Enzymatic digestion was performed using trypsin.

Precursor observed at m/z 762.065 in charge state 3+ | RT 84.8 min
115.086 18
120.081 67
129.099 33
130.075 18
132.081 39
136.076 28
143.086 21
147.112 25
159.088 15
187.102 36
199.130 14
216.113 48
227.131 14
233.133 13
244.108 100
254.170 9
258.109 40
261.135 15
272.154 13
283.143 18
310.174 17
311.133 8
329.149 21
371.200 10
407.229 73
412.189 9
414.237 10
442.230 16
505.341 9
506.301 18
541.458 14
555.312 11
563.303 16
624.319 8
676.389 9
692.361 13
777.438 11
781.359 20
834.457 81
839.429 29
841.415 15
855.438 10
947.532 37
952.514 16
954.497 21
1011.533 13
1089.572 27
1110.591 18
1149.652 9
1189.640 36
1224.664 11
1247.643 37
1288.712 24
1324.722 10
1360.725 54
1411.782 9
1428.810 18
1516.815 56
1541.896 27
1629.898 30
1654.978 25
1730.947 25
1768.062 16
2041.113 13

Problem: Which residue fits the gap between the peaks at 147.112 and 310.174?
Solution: The spacing of 163.062 matches tyrosine (Y), whose residue mass is 163.063.

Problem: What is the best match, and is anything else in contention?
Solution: GWFYTLGVLGTHLFGEVPYK (0.99)

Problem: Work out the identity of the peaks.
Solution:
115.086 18 ?
120.081 67 imm F
129.099 33 ?
130.075 18 ?
132.081 39 ?
136.076 28 imm Y
143.086 21 ?
147.112 25 y(1)
159.088 15 ?
187.102 36 ?
199.130 14 ?
216.113 48 a(2)
227.131 14 ?
233.133 13 ?
244.108 100 b(2)
254.170 9 ?
258.109 40 ?
261.135 15 ?
272.154 13 ?
283.143 18 ?
310.174 17 y(2)
311.133 8 ?
329.149 21 ?
371.200 10 ?
407.229 73 y(3)
412.189 9 int(FYT)
414.237 10 ?
442.230 16 ?
505.341 9 ?
506.301 18 y(4)
541.458 14 ?
555.312 11 ?
563.303 16 ?
624.319 8 y(11)²⁺
676.389 9 ?
692.361 13 y(6)
777.438 11 ?
781.359 20 ?
834.457 81 ?
839.429 29 y(7)
841.415 15 ?
855.438 10 ?
947.532 37 ?
952.514 16 y(8)
954.497 21 ?
1011.533 13 ?
1089.572 27 y(9)
1110.591 18 ?
1149.652 9 ?
1189.640 36 ?
1224.664 11 ?
1247.643 37 y(11)
1288.712 24 ?
1324.722 10 ?
1360.725 54 y(12)
1411.782 9 ?
1428.810 18 ?
1516.815 56 y(14)
1541.896 27 ?
1629.898 30 y(15)
1654.978 25 ?
1730.947 25 y(16)
1768.062 16 ?
2041.113 13 ?